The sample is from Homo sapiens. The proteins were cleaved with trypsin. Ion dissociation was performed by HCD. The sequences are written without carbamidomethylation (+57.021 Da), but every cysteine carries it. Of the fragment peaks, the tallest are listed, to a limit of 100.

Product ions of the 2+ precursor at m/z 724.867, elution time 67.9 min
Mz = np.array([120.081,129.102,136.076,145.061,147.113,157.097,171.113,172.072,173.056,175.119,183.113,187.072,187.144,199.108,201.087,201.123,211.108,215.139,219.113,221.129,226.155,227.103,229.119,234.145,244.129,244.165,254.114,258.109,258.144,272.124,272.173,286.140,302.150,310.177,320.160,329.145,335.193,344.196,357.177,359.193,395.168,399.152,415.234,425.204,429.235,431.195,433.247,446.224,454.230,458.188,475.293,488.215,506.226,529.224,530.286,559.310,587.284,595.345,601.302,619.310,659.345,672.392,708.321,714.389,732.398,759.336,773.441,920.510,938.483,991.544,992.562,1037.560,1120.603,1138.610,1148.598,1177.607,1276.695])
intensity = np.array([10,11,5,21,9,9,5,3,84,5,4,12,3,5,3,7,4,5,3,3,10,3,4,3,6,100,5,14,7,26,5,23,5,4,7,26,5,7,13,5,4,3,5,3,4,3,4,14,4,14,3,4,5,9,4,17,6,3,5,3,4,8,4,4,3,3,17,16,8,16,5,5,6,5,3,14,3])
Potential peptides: {"(+43.01)-EVGEAFTILSDPK": "very strong"}
Chemical formula: C64H101N15O23
Share of listed intensity explained: 77%
Backbone bonds with an ion: 12 of 12
Protein match: DnaJ homolog subfamily C member 7 (DNAJC7, Q99615)
Location: 430-442
Residues whose order the peaks leave open: none
Marked peaks:
- 120.081: F immonium
- 129.102: y1-H2O
- 145.061: a1
- 147.113: y1
- 157.097: internal VG
- 173.056: b1
- 183.113: internal LS-H2O
- 187.072: internal GE
- 187.144: internal TI-CO
- 201.087: internal EA
- 201.123: internal LS
- 215.139: internal TI
- 219.113: internal AF
- 226.155: y2-H2O
- 244.129: a2
- 244.165: y2
- 254.114: b2-H2O
- 258.109: internal GEA
- 272.124: b2
- 286.140: internal VGE
- 302.150: internal AFT-H2O
- 320.160: internal AFT
- 329.145: b3
- 357.177: internal VGEA
- 359.193: y3
- 429.235: internal ILSD
- 433.247: internal AFTI
- 446.224: y4
- 458.188: b4
- 475.293: internal FTIL
- 529.224: b5
- 559.310: y5
- 672.392: y6
- 759.336: b7-H2O
- 773.441: y7
- 920.510: y8
- 991.544: y9
- 1177.607: y11